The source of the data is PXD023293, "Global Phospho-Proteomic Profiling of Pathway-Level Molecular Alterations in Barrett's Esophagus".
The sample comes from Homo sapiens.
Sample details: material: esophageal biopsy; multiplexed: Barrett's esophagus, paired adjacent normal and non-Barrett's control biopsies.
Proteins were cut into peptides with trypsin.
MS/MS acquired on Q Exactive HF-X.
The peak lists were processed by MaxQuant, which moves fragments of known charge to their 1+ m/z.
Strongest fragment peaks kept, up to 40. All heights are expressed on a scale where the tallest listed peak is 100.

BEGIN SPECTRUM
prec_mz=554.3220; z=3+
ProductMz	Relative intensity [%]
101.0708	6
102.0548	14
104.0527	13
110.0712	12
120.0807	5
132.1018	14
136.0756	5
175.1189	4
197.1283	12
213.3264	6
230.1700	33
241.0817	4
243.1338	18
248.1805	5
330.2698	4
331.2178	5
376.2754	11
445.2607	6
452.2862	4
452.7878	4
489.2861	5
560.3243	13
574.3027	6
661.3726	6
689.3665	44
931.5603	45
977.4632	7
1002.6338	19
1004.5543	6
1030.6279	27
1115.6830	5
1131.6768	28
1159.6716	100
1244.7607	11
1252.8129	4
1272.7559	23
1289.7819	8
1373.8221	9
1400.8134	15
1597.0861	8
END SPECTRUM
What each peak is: 132.1018 [y1], 331.2178 [b1], 445.2607 [b2], 574.3027 [b3], 931.5603 [b4], 1030.6279 [b5], 1159.6716 [b6], 1272.7559 [b7], 1400.8134 [b8], 243.1338 [y2-H2O], 1002.6338 [a5], 1131.6768 [a6], 1244.7607 [a7], 101.0708 [imm(Q)], 102.0548 [imm(E)], 230.1700 [whole tag]
Likeliest peptide: [+229.1629]-TNEK[+229.1629]VELQEL (prob. 99%)
Molecular formula: C67[13C]8H127N15[15N]2O24 | Error: -0.4 ppm | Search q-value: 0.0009 | Termini: one end was not made by the enzyme | Order not shown by the fragments: none